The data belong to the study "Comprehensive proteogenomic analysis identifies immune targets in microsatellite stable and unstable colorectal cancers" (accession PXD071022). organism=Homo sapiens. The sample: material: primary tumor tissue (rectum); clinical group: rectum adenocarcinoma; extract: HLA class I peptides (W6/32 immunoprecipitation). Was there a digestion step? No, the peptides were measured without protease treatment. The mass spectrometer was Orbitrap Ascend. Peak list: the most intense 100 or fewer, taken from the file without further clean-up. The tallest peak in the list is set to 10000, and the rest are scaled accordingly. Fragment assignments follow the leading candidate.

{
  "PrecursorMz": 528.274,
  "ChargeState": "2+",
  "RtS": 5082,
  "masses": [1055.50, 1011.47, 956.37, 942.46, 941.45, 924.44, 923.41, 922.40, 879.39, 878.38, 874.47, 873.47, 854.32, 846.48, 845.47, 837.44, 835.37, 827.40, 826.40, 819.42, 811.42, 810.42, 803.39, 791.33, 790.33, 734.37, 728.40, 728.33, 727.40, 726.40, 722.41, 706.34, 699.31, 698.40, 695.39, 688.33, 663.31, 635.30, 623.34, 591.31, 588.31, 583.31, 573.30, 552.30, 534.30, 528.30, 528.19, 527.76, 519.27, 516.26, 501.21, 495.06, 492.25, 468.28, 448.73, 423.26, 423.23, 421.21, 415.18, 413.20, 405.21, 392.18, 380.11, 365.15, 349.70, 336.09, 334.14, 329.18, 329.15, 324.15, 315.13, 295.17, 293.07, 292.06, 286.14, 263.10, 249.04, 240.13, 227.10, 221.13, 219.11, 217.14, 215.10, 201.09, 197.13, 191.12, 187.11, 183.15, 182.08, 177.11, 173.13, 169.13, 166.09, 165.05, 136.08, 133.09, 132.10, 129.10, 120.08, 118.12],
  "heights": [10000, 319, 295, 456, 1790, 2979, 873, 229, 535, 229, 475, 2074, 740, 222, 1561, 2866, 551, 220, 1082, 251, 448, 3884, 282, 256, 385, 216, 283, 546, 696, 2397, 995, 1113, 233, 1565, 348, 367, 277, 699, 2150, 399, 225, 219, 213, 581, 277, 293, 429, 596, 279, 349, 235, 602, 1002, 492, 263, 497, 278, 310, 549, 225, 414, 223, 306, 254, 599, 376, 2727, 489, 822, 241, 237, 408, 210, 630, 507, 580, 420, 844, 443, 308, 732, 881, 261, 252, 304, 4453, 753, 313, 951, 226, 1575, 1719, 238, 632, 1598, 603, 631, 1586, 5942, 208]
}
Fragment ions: 132.10 = y1 +L; 295.17 = y2 +Y; 423.26 = y3 +K; 552.30 = y4 +E; 623.34 = y5 +A; 722.41 = y6 +V; 837.44 = y7 +D; 219.11 = b2 +AF; 334.14 = b3 +D; 924.44 = b8; 534.30 = y4-H2O; 819.42 = y7-H2O; 191.12 = a2; 519.27 = parent-H2O++; 286.14 = int DVA; 329.18 = int AEK; 415.18 = int DVAE; 421.21 = int EKY; 492.25 = int AEKY; 120.08 = immonium F; 136.08 = immonium Y
Proposed sequence: AFDVAEKYL (confidence 99%)
Mods: none; Matched intensity: 34%; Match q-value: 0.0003; Protein match: Alpha-actinin-1 (ACTN1, P12814); Residues: 208-216; Species: Homo sapiens; Observed mass: 1054.533 Da